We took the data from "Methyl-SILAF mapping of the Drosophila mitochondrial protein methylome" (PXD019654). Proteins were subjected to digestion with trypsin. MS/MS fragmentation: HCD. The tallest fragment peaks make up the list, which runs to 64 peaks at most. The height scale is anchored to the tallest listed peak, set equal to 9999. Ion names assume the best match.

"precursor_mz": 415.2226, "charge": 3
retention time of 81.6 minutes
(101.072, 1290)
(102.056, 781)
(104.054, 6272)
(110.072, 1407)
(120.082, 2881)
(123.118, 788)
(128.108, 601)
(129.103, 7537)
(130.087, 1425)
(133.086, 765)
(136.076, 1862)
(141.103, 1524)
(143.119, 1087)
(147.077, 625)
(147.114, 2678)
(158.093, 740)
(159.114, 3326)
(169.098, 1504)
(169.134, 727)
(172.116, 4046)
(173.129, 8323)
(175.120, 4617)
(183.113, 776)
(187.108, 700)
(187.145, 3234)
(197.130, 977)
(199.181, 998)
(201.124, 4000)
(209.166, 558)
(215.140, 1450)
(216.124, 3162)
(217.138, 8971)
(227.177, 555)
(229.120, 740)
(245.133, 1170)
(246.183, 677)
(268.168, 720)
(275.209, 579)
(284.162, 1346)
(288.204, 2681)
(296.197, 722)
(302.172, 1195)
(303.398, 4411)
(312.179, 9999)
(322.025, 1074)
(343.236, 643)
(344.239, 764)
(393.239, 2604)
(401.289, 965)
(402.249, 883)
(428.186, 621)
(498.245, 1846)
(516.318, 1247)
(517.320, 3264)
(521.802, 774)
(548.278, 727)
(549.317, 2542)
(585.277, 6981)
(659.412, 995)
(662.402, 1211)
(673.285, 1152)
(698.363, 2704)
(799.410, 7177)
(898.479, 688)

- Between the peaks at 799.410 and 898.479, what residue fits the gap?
  Gap 99.069: valine (V), residue mass 99.068.

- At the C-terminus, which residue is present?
  Arginine, symbol R.

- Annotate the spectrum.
  m/z 175.120: y1
m/z 312.179: y2
m/z 498.245: y4
m/z 585.277: y5
m/z 698.363: y6
m/z 799.410: y7
m/z 898.479: y8
m/z 245.133: b2
m/z 158.093: y1-17
m/z 217.138: a2
m/z 284.162: int TVT-18
m/z 302.172: int TVT
m/z 104.054: imm. M
m/z 110.072: imm. H

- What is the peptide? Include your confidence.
  #1 MLTVTLSADHR (confidence 0.99)

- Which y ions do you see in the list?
  y1, y2, y4, y5, y6, y7 and y8.

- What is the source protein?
  dihydrolipoyllysine-residue acetyltransferase (Dlat, Q9VM14), residues 476 to 486 (other genes whose proteins hold it: 1).